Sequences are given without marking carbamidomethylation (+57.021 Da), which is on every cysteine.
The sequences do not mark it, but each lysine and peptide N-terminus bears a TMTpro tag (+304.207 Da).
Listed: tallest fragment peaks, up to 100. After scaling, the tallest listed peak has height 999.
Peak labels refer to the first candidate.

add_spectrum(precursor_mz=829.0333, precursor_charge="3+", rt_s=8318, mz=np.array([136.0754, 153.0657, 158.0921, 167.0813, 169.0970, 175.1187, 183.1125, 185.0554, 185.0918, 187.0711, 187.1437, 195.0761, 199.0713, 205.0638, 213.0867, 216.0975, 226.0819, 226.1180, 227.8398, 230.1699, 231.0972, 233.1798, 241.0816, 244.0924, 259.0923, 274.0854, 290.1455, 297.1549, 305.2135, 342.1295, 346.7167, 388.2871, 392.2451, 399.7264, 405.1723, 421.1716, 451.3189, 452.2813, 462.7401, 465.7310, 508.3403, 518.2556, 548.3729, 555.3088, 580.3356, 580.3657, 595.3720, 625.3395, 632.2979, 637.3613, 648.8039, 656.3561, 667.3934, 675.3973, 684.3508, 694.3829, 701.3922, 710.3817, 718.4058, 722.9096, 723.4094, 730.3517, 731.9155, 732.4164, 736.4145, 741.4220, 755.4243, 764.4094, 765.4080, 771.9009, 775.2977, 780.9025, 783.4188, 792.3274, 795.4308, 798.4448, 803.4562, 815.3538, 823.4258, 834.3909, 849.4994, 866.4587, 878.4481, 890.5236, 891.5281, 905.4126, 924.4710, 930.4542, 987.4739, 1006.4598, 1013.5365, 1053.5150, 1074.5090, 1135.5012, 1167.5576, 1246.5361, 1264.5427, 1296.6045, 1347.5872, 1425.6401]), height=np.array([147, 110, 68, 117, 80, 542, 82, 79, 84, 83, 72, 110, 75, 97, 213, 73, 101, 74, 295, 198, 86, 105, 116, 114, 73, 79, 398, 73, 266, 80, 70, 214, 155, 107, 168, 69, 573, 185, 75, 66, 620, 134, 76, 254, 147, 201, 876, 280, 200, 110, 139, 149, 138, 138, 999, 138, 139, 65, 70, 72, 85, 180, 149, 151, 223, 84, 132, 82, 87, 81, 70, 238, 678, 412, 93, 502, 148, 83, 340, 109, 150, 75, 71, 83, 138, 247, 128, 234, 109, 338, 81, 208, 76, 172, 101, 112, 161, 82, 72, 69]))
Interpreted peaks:
175.1187 → y(1) +R
290.1455 → y(2) +D
405.1723 → y(3) +D
518.2556 → y(4) +I
632.2979 → y(5) +N
792.3274 → y(6) +C
905.4126 → y(7) +L
1006.4598 → y(8) +T
1135.5012 → y(9) +E
1264.5427 → y(10) +E
392.2451 → b(1) +S
555.3088 → b(2) +Y
684.3508 → b(3) +E
783.4188 → b(4) +V
930.4542 → b(5) +M[+15.9949]
987.4739 → b(6) +G
1074.5090 → b(7) +S
158.0921 → y(1)-NH3
775.2977 → y(6)-NH3
1246.5361 → y(10)-H2O
1347.5872 → y(11)-CH4SO
765.4080 → b(4)-H2O
866.4587 → b(5)-CH4SO
656.3561 → a(3)
755.4243 → a(4)
136.0754 → Y immonium
305.2135 → tag ion
Candidate sequences:
- SYEVM[+15.9949]GSM[+15.9949]EETLCNIDDR: 0.99
Mods: oxidation on M5 and oxidation on M8; Error: +0.1 ppm; Intensity explained: 37%; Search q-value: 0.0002; From protein: LINE-1 type transposase domain-containing protein 1 (L1TD1, Q5T7N2); Taxon: Homo sapiens; Order not fixed by the main ion series: none

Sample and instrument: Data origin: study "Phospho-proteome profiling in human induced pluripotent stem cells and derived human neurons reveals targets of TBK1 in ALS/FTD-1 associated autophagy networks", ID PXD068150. The sample was prepared from Homo sapiens. Sample conditions: method: TMTpro 18-plex, Orbitrap HCD MS2. Protease used: trypsin. Precursor fragmentation: HCD.